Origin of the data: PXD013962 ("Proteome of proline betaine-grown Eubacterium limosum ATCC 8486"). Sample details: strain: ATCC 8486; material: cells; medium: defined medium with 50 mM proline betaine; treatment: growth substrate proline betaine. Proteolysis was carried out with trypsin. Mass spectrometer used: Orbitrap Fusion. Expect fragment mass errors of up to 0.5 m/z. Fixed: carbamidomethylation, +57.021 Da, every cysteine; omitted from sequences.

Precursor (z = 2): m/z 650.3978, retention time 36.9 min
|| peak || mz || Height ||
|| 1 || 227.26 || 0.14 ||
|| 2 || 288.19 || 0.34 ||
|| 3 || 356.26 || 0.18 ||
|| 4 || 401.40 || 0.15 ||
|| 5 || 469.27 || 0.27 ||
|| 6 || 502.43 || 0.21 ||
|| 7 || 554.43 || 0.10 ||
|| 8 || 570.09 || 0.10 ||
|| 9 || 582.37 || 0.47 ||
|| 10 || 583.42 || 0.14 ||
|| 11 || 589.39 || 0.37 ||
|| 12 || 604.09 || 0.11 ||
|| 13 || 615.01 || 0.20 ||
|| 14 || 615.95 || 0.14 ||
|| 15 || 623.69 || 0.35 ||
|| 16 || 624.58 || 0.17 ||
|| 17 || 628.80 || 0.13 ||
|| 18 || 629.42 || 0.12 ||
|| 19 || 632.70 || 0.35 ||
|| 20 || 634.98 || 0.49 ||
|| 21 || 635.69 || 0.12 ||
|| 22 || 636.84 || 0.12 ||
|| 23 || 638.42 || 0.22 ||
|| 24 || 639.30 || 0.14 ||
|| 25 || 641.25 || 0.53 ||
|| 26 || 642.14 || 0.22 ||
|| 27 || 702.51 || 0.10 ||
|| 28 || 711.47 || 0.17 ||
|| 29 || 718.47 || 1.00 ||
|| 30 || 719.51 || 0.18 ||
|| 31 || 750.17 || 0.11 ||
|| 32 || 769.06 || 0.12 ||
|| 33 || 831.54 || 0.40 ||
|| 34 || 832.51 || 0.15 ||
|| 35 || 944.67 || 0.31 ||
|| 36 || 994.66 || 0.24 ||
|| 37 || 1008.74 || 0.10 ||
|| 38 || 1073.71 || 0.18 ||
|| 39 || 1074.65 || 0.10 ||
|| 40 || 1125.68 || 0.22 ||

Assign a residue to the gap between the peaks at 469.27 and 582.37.
The gap is 113.10, which matches leucine or isoleucine (L/I), residue mass 113.08.

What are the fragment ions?
b2 (227.26); y2 (288.19); b3 (356.26); y3 (401.40); b4 (469.27); y4 (502.43); a5 (554.43); b5 (582.37); b5 iso1 (583.42); y5 (589.39); p-18^2 (641.25); b6 (711.47); y6 (718.47); y6 iso1 (719.51); y7 (831.54); y7 iso1 (832.51); y8 (944.67); b9-18 (994.66); y9 (1073.71); y9 iso1 (1074.65); b10 (1125.68)

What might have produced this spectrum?
1. LLELIESTILR 99%